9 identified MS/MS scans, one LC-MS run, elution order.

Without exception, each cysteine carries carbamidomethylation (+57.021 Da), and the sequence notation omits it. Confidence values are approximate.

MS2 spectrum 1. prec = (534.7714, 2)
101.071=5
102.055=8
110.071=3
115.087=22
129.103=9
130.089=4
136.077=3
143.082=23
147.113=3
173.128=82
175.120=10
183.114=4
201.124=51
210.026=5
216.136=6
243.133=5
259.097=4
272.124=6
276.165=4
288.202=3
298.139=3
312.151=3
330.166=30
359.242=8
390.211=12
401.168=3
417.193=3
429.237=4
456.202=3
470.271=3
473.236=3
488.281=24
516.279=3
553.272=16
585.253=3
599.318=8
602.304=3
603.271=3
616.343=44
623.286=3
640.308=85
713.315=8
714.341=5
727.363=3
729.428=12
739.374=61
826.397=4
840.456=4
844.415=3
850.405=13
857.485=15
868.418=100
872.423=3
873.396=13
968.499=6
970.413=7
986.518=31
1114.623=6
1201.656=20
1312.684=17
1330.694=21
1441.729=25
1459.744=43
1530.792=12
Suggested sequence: SLEVSYNTR, probability 99%
Modified residues: none; Chemical formula: C45H73N13O17; Calculated mass: 1067.5247 Da; Mass error: +3.3 ppm
What each peak is:
175.120 y1+
276.165 y2+
390.211 y3+
553.272 y4+
640.308 y5+
739.374 y6+
868.418 y7+
201.124 b2+
330.166 b3+
429.237 b4+
623.286 y5-NH3+
850.405 y7-H2O+
183.114 b2-H2O+
312.151 b3-H2O+
173.128 a2+
243.133 int LE
102.055 imm. E
136.077 imm. Y

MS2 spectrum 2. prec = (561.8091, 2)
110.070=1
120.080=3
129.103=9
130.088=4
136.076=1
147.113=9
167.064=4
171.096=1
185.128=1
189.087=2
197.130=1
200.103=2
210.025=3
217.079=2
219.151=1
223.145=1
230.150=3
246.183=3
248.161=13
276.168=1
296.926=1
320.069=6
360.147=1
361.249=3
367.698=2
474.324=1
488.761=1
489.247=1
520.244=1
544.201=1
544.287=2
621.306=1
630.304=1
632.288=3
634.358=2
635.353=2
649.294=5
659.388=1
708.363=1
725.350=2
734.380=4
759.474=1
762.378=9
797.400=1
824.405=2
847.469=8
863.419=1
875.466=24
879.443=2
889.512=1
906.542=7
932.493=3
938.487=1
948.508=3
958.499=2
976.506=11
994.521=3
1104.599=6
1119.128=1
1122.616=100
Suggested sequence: SEFREIITK, probability 99%
Modified residues: none; Chemical formula: C50H83N13O16; Calculated mass: 1121.6081 Da; Mass error: -3.9 ppm
What each peak is:
147.113 y1+
248.161 y2+
361.249 y3+
474.324 y4+
759.474 y6+
906.542 y7+
217.079 b2+
520.244 b4+
649.294 b5+
762.378 b6+
875.466 b7+
976.506 b8+
488.761 b8++
129.103 y1-H2O+
130.088 y1-NH3+
230.150 y2-H2O+
889.512 y7-NH3+
958.499 b8-H2O+
189.087 a2+
734.380 a6+
847.469 a7+
1122.616 parent+
120.080 imm. F

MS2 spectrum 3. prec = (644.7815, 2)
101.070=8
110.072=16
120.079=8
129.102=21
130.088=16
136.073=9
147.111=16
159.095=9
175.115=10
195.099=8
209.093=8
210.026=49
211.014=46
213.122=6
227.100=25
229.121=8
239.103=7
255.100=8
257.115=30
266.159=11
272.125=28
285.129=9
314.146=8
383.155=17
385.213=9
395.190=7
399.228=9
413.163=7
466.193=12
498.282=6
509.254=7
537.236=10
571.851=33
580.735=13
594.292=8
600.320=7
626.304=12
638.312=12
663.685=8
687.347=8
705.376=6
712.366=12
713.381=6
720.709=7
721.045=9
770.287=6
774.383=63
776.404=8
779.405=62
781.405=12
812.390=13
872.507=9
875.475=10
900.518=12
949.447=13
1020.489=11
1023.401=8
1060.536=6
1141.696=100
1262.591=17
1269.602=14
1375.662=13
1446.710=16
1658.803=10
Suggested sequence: KHCNDDWWK, probability 90%
Modified residues: only the fixed ones; Chemical formula: C57H77N17O16S; Calculated mass: 1287.5455 Da; Mass error: +2.3 ppm
What each peak is:
147.111 y1+
1023.401 y7+
580.735 y8++
266.159 b2+
770.287 b6+
129.102 y1-H2O+
130.088 y1-NH3+
110.072 imm. H
159.095 imm. W

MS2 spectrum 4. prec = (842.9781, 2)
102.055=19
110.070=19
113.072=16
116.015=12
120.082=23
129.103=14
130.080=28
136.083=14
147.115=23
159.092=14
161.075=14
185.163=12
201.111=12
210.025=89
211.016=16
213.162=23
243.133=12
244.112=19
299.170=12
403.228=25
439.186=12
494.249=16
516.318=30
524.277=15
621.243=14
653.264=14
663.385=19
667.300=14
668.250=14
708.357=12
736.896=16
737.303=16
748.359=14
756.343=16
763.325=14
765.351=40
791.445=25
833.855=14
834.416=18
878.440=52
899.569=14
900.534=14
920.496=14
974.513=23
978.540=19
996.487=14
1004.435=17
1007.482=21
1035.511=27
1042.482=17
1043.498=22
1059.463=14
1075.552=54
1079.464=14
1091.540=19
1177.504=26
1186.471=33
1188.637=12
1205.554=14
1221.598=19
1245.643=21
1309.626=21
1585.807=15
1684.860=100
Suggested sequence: VIVQGITGSQGLFHTK, probability 90%
Modified residues: none; Chemical formula: C76H125N21O22; Calculated mass: 1683.9308 Da; Mass error: +6.4 ppm
What each peak is:
147.115 y1+
974.513 y9+
1075.552 y10+
1188.637 y11+
1245.643 y12+
736.896 y14++
213.162 b2+
129.103 y1-H2O+
185.163 a2+
110.070 imm. H
120.082 imm. F

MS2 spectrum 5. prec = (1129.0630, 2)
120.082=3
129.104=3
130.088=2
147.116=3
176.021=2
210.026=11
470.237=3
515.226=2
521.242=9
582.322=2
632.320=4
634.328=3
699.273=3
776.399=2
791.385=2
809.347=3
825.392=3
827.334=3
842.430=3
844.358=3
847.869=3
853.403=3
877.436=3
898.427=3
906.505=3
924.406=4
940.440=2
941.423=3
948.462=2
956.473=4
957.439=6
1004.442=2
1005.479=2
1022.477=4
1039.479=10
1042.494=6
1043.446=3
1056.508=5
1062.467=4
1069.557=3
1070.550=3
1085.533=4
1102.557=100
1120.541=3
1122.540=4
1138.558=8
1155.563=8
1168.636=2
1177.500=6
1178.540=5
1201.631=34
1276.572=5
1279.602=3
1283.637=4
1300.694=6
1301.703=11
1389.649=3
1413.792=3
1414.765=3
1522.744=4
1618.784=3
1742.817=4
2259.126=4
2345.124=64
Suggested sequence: ANQNSSNQLVVPGATAAIDQMK, probability 90%
Modified residues: none; Chemical formula: C93H157N29O34S; Calculated mass: 2256.1168 Da; Mass error: -2.4 ppm
What each peak is:
147.116 y1+
521.242 y4+
634.328 y5+
776.399 y7+
877.436 y8+
1102.557 y11+
1201.631 y12+
1300.694 y13+
1413.792 y14+
515.226 b5+
844.358 b8+
957.439 b9+
1056.508 b10+
1155.563 b11+
129.104 y1-H2O+
130.088 y1-NH3+
1085.533 y11-NH3+
699.273 b7-NH3+
827.334 b8-NH3+
1039.479 b10-NH3+
1138.558 b11-NH3+
1120.541 parent-NH3++

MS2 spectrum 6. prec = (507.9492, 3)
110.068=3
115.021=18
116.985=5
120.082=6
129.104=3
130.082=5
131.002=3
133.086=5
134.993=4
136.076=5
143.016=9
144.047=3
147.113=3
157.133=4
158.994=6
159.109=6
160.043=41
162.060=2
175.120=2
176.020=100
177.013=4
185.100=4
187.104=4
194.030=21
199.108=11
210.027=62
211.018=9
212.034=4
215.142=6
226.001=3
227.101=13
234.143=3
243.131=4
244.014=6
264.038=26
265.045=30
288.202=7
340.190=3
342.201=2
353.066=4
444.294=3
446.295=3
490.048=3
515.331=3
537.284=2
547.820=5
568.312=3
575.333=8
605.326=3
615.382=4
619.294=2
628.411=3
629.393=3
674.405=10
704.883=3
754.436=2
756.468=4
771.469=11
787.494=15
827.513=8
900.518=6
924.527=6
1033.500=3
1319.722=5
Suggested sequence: LAQDGISAHILDLR, probability 90%
Modified residues: none; Chemical formula: C66H112N20O21; Calculated mass: 1520.8311 Da; Mass error: -3.5 ppm
What each peak is:
175.120 y1+
288.202 y2+
629.393 y5+
924.527 y8+
547.820 y10++
605.326 y11++
704.883 y13++
1319.722 y12-H2O+
157.133 a2+

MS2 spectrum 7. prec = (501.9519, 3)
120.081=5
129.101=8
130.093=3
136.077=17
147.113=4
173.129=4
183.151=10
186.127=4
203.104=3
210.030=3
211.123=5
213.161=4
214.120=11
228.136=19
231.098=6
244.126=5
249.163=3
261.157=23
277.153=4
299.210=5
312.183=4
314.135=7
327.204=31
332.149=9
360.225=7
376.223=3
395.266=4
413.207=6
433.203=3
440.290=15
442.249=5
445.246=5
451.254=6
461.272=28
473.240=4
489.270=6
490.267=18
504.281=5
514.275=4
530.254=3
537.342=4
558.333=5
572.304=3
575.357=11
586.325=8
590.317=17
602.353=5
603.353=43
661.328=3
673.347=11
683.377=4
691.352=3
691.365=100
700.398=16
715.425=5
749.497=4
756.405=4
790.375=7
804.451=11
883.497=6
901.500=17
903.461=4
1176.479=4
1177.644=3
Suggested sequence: INVLYPITETVNK, probability 99%
Modified residues: none; Chemical formula: C69H114N16O21; Calculated mass: 1502.8344 Da; Mass error: -0.4 ppm
What each peak is:
147.113 y1+
261.157 y2+
360.225 y3+
461.272 y4+
590.317 y5+
691.365 y6+
804.451 y7+
901.500 y8+
451.254 y8++
1177.644 y10+
228.136 b2+
327.204 b3+
440.290 b4+
603.353 b5+
700.398 b6+
129.101 y1-H2O+
244.126 y2-NH3+
572.304 y5-H2O+
673.347 y6-H2O+
883.497 y8-H2O+
442.249 y8-H2O++
586.325 b5-NH3+
683.377 b6-NH3+
299.210 a3+
575.357 a5+
203.104 int TE-CO
213.161 int VL
214.120 int NV
231.098 int TE
249.163 int LY-CO
277.153 int LY
314.135 int TET-H2O
332.149 int TET
376.223 int VLY
490.267 int NVLY
136.077 imm. Y

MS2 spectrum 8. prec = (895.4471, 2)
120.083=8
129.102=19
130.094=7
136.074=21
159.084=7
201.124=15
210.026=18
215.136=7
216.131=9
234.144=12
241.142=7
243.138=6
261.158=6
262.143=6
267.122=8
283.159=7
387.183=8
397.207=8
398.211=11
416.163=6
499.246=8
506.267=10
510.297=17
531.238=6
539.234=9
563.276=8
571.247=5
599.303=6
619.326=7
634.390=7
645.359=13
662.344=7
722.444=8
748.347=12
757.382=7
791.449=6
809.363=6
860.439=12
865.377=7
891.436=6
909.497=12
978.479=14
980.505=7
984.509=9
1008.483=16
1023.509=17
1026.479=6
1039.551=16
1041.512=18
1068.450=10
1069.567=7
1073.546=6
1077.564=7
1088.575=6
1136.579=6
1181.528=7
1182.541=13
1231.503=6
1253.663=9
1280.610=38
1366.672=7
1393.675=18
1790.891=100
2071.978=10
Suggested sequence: KMYDNVMADLVLYSK, probability 90%
Modified residues: none; Chemical formula: C80H128N18O24S2; Calculated mass: 1788.8790 Da; Mass error: +0.3 ppm
What each peak is:
234.144 y2+
397.207 y3+
510.297 y4+
722.444 y6+
1039.551 y9+
1068.450 b9+
1181.528 b10+
1280.610 b11+
1393.675 b12+
129.102 y1-H2O+
216.131 y2-H2O+
136.074 imm. Y

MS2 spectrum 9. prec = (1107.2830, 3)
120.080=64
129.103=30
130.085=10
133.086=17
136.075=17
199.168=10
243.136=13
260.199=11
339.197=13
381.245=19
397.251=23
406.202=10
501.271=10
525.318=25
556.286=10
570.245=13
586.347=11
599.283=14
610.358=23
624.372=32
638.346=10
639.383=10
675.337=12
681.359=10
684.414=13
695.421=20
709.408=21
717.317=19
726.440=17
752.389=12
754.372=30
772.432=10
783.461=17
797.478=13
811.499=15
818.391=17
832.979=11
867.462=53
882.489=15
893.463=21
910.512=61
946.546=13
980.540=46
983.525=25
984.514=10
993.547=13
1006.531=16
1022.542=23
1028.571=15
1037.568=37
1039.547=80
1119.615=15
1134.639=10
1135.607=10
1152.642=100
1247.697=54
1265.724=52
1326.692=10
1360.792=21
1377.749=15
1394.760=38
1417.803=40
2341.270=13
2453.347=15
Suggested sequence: KVEYSFLLGPLLGFVVYEILENTAVQHIK, probability 99%
Modified residues: none; Chemical formula: C159H247N35O42; Calculated mass: 3318.8268 Da; Mass error: +0.1 ppm
What each peak is:
260.199 y2+
397.251 y3+
525.318 y4+
624.372 y5+
695.421 y6+
910.512 y8+
1039.547 y9+
1152.642 y10+
1265.724 y11+
1394.760 y12+
2453.347 y22+
754.372 b6+
867.462 b7+
980.540 b8+
1037.568 b9+
1134.639 b10+
1247.697 b11+
1360.792 b12+
1417.803 b13+
709.408 b13++
129.103 y1-H2O+
130.085 y1-NH3+
1022.542 y9-NH3+
1135.607 y10-NH3+
1377.749 y12-NH3+
1028.571 y18-NH3++
339.197 b3-H2O+
243.136 int EI
120.080 imm. F
136.075 imm. Y

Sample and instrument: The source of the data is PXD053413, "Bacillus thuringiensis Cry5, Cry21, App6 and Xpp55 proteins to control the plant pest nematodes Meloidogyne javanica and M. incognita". The biological material was derived from Bacillus thuringiensis. Protein (10 µg) reduced with DTT, alkylated with iodoacetamide, trypsin digested; nanoLC on C18 (7–40% acetonitrile, 20 min) with data-dependent acquisition on a TripleTOF 6600plus. The digestion used trypsin. Acquisition was done on TripleTOF 6600.